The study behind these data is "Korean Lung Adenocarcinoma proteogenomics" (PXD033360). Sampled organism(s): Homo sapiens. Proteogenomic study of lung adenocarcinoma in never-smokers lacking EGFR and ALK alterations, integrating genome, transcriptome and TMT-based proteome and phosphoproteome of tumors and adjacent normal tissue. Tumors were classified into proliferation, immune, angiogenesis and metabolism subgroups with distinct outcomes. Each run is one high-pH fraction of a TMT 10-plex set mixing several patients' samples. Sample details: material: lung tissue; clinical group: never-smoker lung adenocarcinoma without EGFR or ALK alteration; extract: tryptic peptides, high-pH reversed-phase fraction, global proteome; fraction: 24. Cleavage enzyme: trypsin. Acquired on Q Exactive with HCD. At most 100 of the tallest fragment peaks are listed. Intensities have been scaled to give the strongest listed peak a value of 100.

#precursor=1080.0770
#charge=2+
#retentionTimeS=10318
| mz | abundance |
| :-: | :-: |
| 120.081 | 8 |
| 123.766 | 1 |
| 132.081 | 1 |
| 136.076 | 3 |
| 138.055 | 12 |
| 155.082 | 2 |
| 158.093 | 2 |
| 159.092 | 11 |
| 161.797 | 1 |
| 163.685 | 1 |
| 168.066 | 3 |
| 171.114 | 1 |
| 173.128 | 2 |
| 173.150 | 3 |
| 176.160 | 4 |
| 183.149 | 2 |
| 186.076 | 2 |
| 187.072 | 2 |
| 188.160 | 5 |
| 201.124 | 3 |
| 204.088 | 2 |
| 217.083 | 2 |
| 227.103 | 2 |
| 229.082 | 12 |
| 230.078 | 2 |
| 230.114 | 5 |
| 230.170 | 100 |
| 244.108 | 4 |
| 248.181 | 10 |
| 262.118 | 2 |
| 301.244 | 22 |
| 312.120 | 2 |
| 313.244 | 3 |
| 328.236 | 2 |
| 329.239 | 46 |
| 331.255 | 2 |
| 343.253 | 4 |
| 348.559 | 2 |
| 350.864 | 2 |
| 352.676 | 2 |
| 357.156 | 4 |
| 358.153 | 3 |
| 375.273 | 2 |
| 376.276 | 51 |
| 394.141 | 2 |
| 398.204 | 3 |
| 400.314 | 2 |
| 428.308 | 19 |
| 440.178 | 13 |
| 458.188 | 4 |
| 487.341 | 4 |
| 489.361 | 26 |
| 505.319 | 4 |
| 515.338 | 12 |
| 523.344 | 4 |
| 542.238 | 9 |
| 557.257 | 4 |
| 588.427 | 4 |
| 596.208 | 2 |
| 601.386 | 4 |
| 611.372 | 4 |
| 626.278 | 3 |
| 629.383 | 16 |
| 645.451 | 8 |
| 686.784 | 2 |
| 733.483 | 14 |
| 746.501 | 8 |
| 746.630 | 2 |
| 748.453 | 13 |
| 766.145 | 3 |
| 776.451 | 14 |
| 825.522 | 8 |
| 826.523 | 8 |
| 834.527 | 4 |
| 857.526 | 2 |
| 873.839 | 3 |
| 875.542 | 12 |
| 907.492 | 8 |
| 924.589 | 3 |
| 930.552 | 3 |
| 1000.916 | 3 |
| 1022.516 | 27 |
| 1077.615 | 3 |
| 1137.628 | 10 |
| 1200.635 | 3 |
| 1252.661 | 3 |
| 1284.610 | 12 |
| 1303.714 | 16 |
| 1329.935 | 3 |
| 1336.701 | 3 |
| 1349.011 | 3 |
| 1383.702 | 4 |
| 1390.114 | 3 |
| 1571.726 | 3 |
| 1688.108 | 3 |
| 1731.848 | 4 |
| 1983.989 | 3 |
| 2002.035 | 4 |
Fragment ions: 376.276 y1 +K[+229.1629], 489.361 y2 +L, 588.427 y3 +V, 645.451 y4 +G, 746.501 y5 +T, 875.542 y6 +E, 1137.628 y8 +FD, 1252.661 y9 +D, 1383.702 y10 +M, 1731.848 y13 +SNF, 329.239 b1 +[+229.1629]-V, 428.308 b2 +V, 515.338 b3 +S, 629.383 b4 +N, 776.451 b5 +F, 907.492 b6 +M, 1022.516 b7 +D, 1284.610 b9 +FD, 1571.726 b12 +ETG, 857.526 y6-H2O, 611.372 b4-H2O, 301.244 a1, 400.314 a2, 487.341 a3, 601.386 a4, 748.453 a5, 262.118 int. NF, 394.141 int. FMD, 120.081 immonium F, 230.170 whole tag
Likeliest peptide: [+229.1629]-VVSNFMDFDETGVLK[+229.1629]
Probability correct: 99%
Mods: a TMT 6/10/11-plex tag on the N-terminus and a TMT 6/10/11-plex tag on K15
Mass error: +0.4 ppm
Bond coverage: 13 of 14
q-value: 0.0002
Species: Homo sapiens